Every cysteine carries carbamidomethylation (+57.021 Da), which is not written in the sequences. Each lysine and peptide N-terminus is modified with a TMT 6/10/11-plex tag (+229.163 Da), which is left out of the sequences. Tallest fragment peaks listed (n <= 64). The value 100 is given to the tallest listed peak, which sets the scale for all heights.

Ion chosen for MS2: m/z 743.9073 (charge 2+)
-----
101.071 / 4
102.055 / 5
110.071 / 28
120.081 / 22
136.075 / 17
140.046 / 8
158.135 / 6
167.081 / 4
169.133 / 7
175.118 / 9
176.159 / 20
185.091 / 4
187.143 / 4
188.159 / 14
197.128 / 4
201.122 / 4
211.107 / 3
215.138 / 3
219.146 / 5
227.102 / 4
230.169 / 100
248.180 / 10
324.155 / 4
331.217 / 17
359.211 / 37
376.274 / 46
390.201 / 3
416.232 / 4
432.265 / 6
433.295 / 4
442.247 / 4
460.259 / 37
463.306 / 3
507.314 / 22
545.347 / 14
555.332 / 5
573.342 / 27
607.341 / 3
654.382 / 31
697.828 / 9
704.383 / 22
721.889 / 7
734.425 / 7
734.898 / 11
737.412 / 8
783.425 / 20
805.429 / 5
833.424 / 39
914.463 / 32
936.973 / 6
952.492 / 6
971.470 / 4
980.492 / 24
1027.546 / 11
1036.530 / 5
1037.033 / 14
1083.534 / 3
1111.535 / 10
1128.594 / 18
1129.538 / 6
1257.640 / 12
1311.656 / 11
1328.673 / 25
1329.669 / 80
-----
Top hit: ETIMEFMK
Chance of being right: 99%
Monoisotopic mass: 1485.7977 Da; Mass error: +1.6 ppm; Intensity explained: 62%; Bonds covered: 7 of 7; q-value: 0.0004; Protein's organism: Nematostella vectensis; Observed mass: 1485.800 Da; Residues whose order the peaks leave open: none
Assigned peaks:
-----
101.071 / 4 (?)
102.055 / 5 (imm. E)
110.071 / 28 (?)
120.081 / 22 (imm. F)
136.075 / 17 (?)
140.046 / 8 (?)
158.135 / 6 (?)
167.081 / 4 (?)
169.133 / 7 (?)
175.118 / 9 (?)
176.159 / 20 (?)
185.091 / 4 (?)
187.143 / 4 (internal TI-CO)
188.159 / 14 (?)
197.128 / 4 (internal TI-H2O)
201.122 / 4 (?)
211.107 / 3 (?)
215.138 / 3 (internal TI)
219.146 / 5 (?)
227.102 / 4 (?)
230.169 / 100 (tag ion)
248.180 / 10 (?)
324.155 / 4 (?)
331.217 / 17 (a1)
359.211 / 37 (b1)
376.274 / 46 (y1)
390.201 / 3 (?)
416.232 / 4 (?)
432.265 / 6 (a2)
433.295 / 4 (?)
442.247 / 4 (b2-H2O)
460.259 / 37 (b2)
463.306 / 3 (?)
507.314 / 22 (y2)
545.347 / 14 (a3)
555.332 / 5 (b3-H2O)
573.342 / 27 (b3)
607.341 / 3 (?)
654.382 / 31 (y3)
697.828 / 9 (?)
704.383 / 22 (b4)
721.889 / 7 (?)
734.425 / 7 (?)
734.898 / 11 (p-H2O^2)
737.412 / 8 (?)
783.425 / 20 (y4)
805.429 / 5 (a5)
833.424 / 39 (b5)
914.463 / 32 (y5)
936.973 / 6 (?)
952.492 / 6 (a6)
971.470 / 4 (?)
980.492 / 24 (b6)
1027.546 / 11 (y6)
1036.530 / 5 (?)
1037.033 / 14 (?)
1083.534 / 3 (a7)
1111.535 / 10 (b7)
1128.594 / 18 (y7)
1129.538 / 6 (?)
1257.640 / 12 (?)
1311.656 / 11 (?)
1328.673 / 25 (?)
1329.669 / 80 (?)
-----

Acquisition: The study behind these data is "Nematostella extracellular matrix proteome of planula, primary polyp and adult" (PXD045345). Species of origin: Nematostella vectensis. Sample conditions: material: decellularized mesoglea (extracellular matrix). Digestion enzyme: trypsin. MS used: Q Exactive.